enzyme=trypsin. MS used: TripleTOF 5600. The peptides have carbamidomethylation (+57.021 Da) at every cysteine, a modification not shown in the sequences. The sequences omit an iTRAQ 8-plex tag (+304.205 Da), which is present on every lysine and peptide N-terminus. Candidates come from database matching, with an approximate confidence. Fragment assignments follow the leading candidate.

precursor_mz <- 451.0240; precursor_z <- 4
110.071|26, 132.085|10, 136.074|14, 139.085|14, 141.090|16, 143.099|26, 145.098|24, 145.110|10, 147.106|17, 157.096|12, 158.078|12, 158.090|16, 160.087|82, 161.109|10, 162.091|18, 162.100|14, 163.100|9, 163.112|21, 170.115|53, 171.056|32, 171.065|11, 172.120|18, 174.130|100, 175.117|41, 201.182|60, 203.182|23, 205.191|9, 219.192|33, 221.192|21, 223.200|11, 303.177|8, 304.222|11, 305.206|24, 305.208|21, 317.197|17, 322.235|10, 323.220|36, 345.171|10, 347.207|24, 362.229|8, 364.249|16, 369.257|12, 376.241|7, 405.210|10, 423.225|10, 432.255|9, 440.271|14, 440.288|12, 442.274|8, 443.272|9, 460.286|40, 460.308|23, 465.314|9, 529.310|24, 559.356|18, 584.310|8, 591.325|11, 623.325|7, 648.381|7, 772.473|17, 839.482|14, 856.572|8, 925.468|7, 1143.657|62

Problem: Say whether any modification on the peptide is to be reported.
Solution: None to report.

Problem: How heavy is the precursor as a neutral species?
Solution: Using (m/z − 1.00728) × 4, the mass is 1800.067 Da.

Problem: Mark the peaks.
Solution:
* 158.090 = y1-NH3
* 175.117 = y1
* 347.207 = y3
* 369.257 = b1^2
* 442.274 = y4-H2O
* 460.286 = y4
* 559.356 = y5
* 856.572 = a2
* 1143.657 = b5

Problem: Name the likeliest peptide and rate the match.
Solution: KFSGDVVLTAR
Chance of being right: 0.99
Lower-ranked matches: none

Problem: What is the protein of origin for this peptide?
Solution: Carbonyl reductase [NADPH] 3 (Cbr3, Q8K354), residues 28 to 38; it is shared, with other genes numbering 1.

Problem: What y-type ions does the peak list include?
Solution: y1, y3, y4 and y5.

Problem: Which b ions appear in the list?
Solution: b1 and b5.

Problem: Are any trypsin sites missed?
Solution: The count is 1, after K1.